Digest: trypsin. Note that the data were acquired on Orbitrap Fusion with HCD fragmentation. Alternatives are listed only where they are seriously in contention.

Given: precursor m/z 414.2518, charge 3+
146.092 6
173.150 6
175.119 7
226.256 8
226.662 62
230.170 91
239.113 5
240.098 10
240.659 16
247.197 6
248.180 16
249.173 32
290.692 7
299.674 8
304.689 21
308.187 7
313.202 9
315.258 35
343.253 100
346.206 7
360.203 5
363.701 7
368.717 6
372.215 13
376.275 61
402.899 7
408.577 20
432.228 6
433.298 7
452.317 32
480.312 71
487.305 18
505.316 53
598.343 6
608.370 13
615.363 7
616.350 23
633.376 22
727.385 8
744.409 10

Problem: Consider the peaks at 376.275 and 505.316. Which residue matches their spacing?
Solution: Gap of 129.041 observed, consistent with residue mass 129.043 for glutamate (E).

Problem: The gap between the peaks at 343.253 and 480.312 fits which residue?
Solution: A difference of 137.059 is observed; it matches histidine (H), residue mass 137.059.

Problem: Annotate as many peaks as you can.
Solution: {"376.275": "y1+", "505.316": "y2+", "633.376": "y4+", "343.253": "b1+", "480.312": "b2+", "240.659": "b2++", "608.370": "b3+", "304.689": "b3++", "368.717": "b5++", "487.305": "y2-H2O+", "615.363": "y4-H2O+", "616.350": "y4-NH3+", "308.187": "y4-H2O++", "744.409": "y5-NH3+", "372.215": "y5-H2O++", "360.203": "b5-NH3++", "315.258": "a1+", "452.317": "a2+", "408.577": "parent-NH3+++", "230.170": "whole tag"}

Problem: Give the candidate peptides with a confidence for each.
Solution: [+229.1629]-LHQAGEK[+229.1629], probability 0.99